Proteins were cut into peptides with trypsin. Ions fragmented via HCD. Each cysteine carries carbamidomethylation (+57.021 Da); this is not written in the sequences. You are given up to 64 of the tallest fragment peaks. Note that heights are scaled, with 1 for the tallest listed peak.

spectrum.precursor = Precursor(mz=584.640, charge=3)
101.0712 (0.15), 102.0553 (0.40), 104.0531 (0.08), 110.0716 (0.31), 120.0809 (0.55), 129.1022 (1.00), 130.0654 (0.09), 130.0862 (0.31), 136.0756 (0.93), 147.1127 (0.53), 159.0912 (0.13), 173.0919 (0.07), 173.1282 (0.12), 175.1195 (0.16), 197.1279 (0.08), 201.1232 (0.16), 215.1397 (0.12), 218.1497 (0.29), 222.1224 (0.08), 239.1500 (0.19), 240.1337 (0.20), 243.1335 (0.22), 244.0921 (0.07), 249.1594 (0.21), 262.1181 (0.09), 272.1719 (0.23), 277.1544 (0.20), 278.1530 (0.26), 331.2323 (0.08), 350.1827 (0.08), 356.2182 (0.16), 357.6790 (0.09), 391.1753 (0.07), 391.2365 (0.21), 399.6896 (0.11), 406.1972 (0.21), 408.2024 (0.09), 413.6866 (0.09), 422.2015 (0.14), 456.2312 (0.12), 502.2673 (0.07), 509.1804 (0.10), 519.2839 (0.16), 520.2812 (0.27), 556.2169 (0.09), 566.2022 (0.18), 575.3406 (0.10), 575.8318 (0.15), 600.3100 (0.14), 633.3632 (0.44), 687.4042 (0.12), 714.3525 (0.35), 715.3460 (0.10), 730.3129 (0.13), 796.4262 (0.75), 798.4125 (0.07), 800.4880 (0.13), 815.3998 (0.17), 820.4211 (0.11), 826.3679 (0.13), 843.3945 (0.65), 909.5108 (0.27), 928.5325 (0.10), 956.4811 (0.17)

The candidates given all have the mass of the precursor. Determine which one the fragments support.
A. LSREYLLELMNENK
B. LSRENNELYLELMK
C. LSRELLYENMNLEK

Best fit: B
b and y ions matched to peaks: 2 for A, 14 for B and 2 for C.

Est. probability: 0.99
Peak identities: y1 (147.1127) | y2 (278.1530) | y3 (391.2365) | y4 (520.2812) | y5 (633.3632) | y6 (796.4262) | y7 (909.5108) | b2 (201.1232) | b5 (600.3100) | b6 (714.3525) | b6^2 (357.6790) | b7 (843.3945) | b7^2 (422.2015) | b8 (956.4811) | y1-H2O (129.1022) | y1-NH3 (130.0862) | y4-H2O (502.2673) | b7-NH3 (826.3679) | b7-NH3^2 (413.6866) | a2 (173.1282) | a7 (815.3998) | int. EL-CO (215.1397) | int. EL (243.1335) | int. EN (244.0921) | int. LY-CO (249.1594) | int. LY (277.1544) | int. LEL (356.2182) | int. ELY (406.1972) | int. ELYL (519.2839) | imm(E) (102.0553) | imm(M) (104.0531) | imm(Y) (136.0756)